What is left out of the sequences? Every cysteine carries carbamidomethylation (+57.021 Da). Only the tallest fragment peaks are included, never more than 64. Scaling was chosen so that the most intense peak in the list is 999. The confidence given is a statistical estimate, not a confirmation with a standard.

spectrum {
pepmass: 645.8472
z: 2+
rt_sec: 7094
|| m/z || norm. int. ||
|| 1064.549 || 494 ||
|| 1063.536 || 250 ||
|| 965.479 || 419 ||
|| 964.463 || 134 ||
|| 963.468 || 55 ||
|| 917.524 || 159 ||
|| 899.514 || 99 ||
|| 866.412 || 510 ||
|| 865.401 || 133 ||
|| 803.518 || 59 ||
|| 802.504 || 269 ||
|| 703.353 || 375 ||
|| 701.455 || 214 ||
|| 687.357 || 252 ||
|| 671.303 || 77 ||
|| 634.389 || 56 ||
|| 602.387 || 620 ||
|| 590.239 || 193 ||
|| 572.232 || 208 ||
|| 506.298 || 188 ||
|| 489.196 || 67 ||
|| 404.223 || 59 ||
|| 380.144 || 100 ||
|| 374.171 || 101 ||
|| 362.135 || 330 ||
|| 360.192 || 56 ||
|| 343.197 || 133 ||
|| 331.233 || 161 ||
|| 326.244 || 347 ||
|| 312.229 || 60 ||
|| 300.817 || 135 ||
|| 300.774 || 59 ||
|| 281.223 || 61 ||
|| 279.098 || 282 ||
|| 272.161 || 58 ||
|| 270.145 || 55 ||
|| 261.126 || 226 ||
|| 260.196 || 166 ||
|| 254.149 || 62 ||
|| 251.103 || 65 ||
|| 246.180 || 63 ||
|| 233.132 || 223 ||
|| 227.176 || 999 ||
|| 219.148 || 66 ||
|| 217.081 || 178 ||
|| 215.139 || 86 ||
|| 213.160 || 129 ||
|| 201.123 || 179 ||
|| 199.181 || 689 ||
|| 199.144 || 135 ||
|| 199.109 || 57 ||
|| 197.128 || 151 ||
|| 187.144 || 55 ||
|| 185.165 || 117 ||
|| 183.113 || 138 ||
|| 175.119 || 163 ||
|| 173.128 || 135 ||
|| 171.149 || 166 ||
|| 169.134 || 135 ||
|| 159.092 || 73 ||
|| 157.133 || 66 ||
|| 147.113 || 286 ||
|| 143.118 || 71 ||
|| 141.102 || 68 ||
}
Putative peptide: [Gln->pyro-Glu]-QVYDTVGTIALK
Chance of being right: 0.90
Mods: cyclisation to pyroglutamate on the N-terminus
Molecular formula: C59H95N13O19
Monoisotopic mass: 1289.6867 Da
Precursor error: -5.3 ppm
Bond coverage: 7 of 11
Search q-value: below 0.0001
Source protein: Neurolysin, mitochondrial (Nln, P42676)
Protein's organism: Rattus norvegicus
Residues the ladder does not order: Q1-Y3, G7-I9
Explained peaks:
- 147.113: y_1
- 260.196: y_2
- 331.233: y_3
- 602.387: y_6
- 701.455: y_7
- 802.504: y_8
- 917.524: y_9
- 374.171: b_3
- 489.196: b_4
- 899.514: y_9-H2O
- 572.232: b_5-H2O
- 671.303: b_6-H2O
- 183.113: a_2
- 254.149: int. GTI-H2O
- 272.161: int. GTI
- 343.197: int. GTIA
- 362.135: int. YDT-H2O
- 380.144: int. YDT

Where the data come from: In terms of species, the sample is from Rattus norvegicus. Conditions of this sample: strain: Sprague-Dawley; material: liver; treatment: disulfiram; dose: 100 mg/kg body weight; medium: standard diet; time: 12 weeks. Digestion of the proteins employed trypsin. Acquisition details: instrument Q Exactive, fragmentation HCD.